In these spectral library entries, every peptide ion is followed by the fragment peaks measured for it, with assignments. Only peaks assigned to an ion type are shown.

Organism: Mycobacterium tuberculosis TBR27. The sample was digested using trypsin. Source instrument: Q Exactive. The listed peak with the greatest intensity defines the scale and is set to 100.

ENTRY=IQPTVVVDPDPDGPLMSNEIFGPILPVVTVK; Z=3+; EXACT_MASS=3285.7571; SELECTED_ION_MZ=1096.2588
642.417:100 y6
1022.660:92 y10
1169.727:83 y11
965.636:67 y9
397.244:59 int. PTVV
611.344:45 int. PTVVVD
242.149:42 b2
280.166:41 int. PTV-H2O
298.176:37 int. PTV
496.313:36 int. PTVVV
638.385:32 b6
737.452:31 b7
347.228:24 y3
446.296:24 y4
331.125:23 int. SNE
296.196:23 int. PVV
539.318:21 b5
755.501:19 y7
181.097:18 int. PT-H2O
521.304:18 b5-H2O
183.149:16 int. PL-CO
483.321:16 y9++
852.486:15 b8
1282.814:15 y12
211.144:13 int. PL
369.249:13 y7-H2O++
197.129:12 int. PV
268.164:11 int. GPL
147.112:6 y1
202.082:6 int. SN
199.107:6 int. PT
719.446:5 b7-H2O
244.091:5 int. NE
381.250:5 int. GPIL
483.829:5 y9++ M+1
199.145:5 int. VV
213.087:5 int. DP
225.123:4 b2-NH3
169.134:4 int. PV-CO
246.181:3 y2
Match confidence: 99%

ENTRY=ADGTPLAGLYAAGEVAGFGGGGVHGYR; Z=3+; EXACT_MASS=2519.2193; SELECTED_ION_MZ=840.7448
859.416:100 y9
1134.548:77 y12
1063.503:77 y11
532.257:47 y4
187.071:44 b2
395.203:38 y3
136.076:36 immonium Y
802.395:35 y8
183.149:35 int. PL-CO
1419.672:30 y15
327.130:28 b4-H2O
1234.603:27 y13 M+1
175.119:27 y1
211.144:27 int. PL
244.093:27 b3
120.081:25 immonium F
1491.707:23 y16 M+1
452.285:23 int. PLAGL
282.181:23 int. PLA
1490.711:22 y16
1233.607:22 y13
159.076:22 a2
1006.490:19 y10
345.140:18 b4
745.367:18 y7
242.149:17 int. LAG
983.476:17 y21++
533.267:16 y4 M+1
430.212:10 y9++
317.146:10 a4
401.700:10 y8++
338.182:9 y2
1363.665:8 y14 M+1
1362.657:8 y14
228.133:8 int. VAG
1088.549:8 y23++
615.350:8 int. PLAGLY
Match confidence: 99%